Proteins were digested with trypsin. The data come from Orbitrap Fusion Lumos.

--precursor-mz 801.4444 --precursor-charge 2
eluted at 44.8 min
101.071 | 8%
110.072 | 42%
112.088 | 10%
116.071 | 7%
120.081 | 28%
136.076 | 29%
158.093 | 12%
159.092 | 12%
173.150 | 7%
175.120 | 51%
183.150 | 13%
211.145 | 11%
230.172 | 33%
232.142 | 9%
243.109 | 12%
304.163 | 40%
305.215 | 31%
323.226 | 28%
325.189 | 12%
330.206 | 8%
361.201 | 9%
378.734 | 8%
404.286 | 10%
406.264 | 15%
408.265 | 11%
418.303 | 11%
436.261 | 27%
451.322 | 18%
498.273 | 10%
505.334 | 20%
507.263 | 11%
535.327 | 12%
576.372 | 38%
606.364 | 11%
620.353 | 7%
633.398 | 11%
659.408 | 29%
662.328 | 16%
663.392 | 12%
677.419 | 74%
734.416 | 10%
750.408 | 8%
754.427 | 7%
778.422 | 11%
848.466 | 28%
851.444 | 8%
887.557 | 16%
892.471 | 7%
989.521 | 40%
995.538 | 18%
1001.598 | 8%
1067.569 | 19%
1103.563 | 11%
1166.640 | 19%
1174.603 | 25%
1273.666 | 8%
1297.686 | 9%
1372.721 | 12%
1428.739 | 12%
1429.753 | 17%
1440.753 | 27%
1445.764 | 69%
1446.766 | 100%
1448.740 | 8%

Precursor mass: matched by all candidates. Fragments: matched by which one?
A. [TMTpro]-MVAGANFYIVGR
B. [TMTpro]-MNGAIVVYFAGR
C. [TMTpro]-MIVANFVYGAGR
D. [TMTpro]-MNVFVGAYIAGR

Final answer: A, [TMTpro]-MVAGANFYIVGR. For the b and y ions, the match counts are 12 for A, 4 for B, 4 for C and 4 for D.

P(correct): 99%
Interpreted peaks:
112.088,immonium R-NH3
120.081,immonium F
136.076,immonium Y
158.093,y(1)-NH3
175.120,y(1)
232.142,y(2)
243.109,int. GAN
305.215,intact tag
408.265,a(1)
436.261,b(1)
535.327,b(2)
606.364,b(3)
663.392,b(4)
734.416,b(5)
754.427,y(6)
848.466,b(6)
851.444,y(7)-NH3
995.538,b(7)
1067.569,y(10)
1166.640,y(11)